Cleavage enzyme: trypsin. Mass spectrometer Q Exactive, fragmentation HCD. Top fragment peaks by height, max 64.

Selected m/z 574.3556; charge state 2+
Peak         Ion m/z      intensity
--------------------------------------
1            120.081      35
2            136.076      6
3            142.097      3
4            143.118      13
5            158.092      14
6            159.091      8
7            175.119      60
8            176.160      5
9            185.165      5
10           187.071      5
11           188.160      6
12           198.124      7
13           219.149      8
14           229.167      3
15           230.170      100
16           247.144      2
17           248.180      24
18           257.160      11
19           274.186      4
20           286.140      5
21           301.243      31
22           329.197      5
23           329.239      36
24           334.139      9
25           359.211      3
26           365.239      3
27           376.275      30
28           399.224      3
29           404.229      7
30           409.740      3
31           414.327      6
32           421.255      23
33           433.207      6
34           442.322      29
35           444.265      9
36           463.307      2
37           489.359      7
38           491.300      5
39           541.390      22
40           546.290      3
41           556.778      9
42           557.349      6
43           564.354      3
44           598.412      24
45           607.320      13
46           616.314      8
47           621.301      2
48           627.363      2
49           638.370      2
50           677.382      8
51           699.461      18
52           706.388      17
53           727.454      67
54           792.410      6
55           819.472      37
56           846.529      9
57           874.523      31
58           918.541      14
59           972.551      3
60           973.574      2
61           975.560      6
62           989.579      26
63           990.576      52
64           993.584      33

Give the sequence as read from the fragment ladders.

A precursor at m/z 574.3556 with charge 2+ means a neutral mass of 1146.697 Da.

y ions, from the C-terminus, starting at water plus a proton (19.018):
y1 175.119: +156.101 = R
y2 274.186: +99.067 = V
y3 421.255: +147.069 = F
y ion 607.320: +186.065 = possibly W, or A + D, or E + G
y ion 706.388: +99.068 = V
y ion 819.472: +113.084 = L/I
Subtracting the last y ion from MH+: 328.23 = V with the terminal +229.16

Series: b; read from: N-terminus; start: a proton (1.007):
b1 329.239: +328.232 = V with the terminal +229.16
b2 442.322: +113.083 = L/I
b3 541.390: +99.068 = V
b4 598.412: +57.022 = G
b5 727.454: +129.042 = E
b6 874.523: +147.069 = F
MH+ minus water minus the last b ion: 255.17 = possibly R + V

[+229.1629]-VLVGEFVR matches; calculated mass 1146.696 Da. The ladders do not distinguish L from I.

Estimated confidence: 99%
Peak annotations: y1 +R = 175.12; y2 +V = 274.19; y3 +F = 421.26; y5 +GE = 607.32; y6 +V = 706.39; y7 +L = 819.47; b1 +[+229.1629]-V = 329.24; b2 +L = 442.32; b3 +V = 541.39; b4 +G = 598.41; b5 +E = 727.45; b6 +F = 874.52; y1-NH3 = 158.09; y2-NH3 = 257.16; y3-NH3 = 404.23; a1 = 301.24; a2 = 414.33; a5 = 699.46; a6 = 846.53; int GE = 187.07; int FV-CO = 219.15; int FV = 247.14; int VGE = 286.14; int GEF = 334.14; int LVGE = 399.22; int VGEF = 433.21; imm(F) = 120.08; tag ion = 230.17